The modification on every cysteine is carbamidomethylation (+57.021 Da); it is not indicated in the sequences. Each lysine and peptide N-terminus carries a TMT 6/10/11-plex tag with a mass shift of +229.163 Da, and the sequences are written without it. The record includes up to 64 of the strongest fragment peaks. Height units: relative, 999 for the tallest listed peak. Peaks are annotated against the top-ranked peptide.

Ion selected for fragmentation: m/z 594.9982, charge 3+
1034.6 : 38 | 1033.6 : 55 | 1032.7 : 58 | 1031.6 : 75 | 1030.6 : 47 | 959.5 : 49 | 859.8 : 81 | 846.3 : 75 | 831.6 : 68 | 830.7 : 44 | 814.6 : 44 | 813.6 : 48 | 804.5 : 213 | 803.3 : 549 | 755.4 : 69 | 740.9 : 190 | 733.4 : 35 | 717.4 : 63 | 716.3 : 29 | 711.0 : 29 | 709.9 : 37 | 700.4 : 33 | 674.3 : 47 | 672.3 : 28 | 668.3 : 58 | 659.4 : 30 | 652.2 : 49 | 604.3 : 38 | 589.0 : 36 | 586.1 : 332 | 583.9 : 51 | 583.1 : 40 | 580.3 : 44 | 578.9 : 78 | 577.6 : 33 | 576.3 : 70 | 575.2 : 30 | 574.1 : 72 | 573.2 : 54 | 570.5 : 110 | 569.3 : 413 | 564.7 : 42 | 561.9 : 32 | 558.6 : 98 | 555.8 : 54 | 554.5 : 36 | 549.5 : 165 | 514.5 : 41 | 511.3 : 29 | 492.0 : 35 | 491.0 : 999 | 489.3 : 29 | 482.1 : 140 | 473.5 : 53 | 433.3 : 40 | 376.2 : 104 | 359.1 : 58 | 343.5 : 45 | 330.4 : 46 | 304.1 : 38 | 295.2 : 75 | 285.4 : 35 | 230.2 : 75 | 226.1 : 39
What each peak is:
mz,ion
359.1,y3 +LAR
569.3,y5 +PL
668.3,y6 +V
755.4,y7 +S
491.0,y9++ +PQ
674.3,b4
803.3,b5 +E
558.6,b8++ +PQS
549.5,b8-H2O++
482.1,y9-H2O++ or y9-NH3++
Sequences that fit:
* TEDVEPQSVPLLAR	98%
PTMs: only the fixed ones; Mass error: +0.1 ppm; Protein match: Receptor-type tyrosine-protein phosphatase alpha (PTPRA, P18433); Location: 197-210; Taxon: Homo sapiens

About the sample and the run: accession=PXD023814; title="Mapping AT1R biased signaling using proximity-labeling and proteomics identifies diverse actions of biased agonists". Derived from Homo sapiens. Conditions of this sample: material: cells (streptavidin-enriched proximity-labeled proteins); genotype: doxycycline-inducible AT1R-APEX overexpression; extract: biotin-streptavidin enrichment; method: TMT multiplexed labeling, Orbitrap. The protease here was trypsin. Precursors were fragmented using CID. Expect fragment mass errors of up to 0.5 m/z.